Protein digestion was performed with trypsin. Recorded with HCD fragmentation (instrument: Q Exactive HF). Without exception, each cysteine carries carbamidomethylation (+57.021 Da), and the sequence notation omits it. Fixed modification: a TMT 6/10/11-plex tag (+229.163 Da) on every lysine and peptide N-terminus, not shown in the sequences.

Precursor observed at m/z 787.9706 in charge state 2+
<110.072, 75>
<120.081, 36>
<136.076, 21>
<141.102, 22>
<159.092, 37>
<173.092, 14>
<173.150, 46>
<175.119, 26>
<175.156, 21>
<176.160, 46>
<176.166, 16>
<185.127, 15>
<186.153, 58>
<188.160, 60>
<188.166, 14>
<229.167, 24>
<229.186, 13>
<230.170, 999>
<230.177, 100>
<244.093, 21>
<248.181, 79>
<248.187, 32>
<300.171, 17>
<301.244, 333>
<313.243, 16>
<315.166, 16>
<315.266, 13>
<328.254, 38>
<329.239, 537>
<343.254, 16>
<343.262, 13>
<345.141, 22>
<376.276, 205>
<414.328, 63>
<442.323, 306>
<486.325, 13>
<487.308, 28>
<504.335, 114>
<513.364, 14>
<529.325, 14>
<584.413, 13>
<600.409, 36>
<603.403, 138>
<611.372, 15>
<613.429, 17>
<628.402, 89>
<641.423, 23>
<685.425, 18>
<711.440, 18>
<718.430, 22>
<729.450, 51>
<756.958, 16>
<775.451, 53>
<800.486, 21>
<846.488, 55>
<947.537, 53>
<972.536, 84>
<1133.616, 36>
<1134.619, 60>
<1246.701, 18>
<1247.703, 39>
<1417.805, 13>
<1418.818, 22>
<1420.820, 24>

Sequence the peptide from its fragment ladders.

Neutral precursor mass: 1573.927 Da, from m/z 787.9706 at charge 2+.

The y ladder begins at 19.018 (water plus a proton) and is read from the C-terminus:
y1 376.276: +357.258 = K(+229.16)
y2 504.335: +128.059 = Q
y3 603.403: +99.068 = V
y4 718.430: +115.027 = D
y5 775.451: +57.021 = G
y6 846.488: +71.037 = A
y7 947.537: +101.049 = T
y8 1133.616: +186.079 = W
y9 1246.701: +113.085 = L/I
How far from the last y ion to MH+? 328.23 = V with the terminal +229.16

b ladder as read from the N-terminus, with a proton (1.007) as the base:
b1 329.239: +328.232 = V with the terminal +229.16
b2 442.323: +113.084 = L/I
b3 628.402: +186.079 = W
b4 729.450: +101.048 = T
b5 800.486: +71.036 = A
b7 972.536: +172.050 = possibly D + G (order not shown)
Going from the last b ion to the whole peptide (MH+ minus water): 584.39 = a stretch of undetermined residues

Peptide: VIWTAGDVQK | calculated mass: 1573.923 Da. Caveat: nothing in these steps tells L from I.

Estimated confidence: 99%
Interpreted peaks: 159.09 [immonium W] | 173.09 [TA internal] | 230.17 [intact tag] | 244.09 [AGD internal] | 300.17 [IW internal] | 301.24 [a1] | 329.24 [b1] | 345.14 [TAGD internal] | 376.28 [y1] | 414.33 [a2] | 442.32 [b2] | 486.33 [y2-H2O] | 487.31 [y2-NH3] | 504.34 [y2] | 600.41 [a3] | 603.40 [y3] | 628.40 [b3] | 711.44 [b4-H2O] | 718.43 [y4] | 729.45 [b4] | 775.45 [y5] | 800.49 [b5] | 846.49 [y6] | 947.54 [y7] | 972.54 [b7] | 1133.62 [y8] | 1246.70 [y9]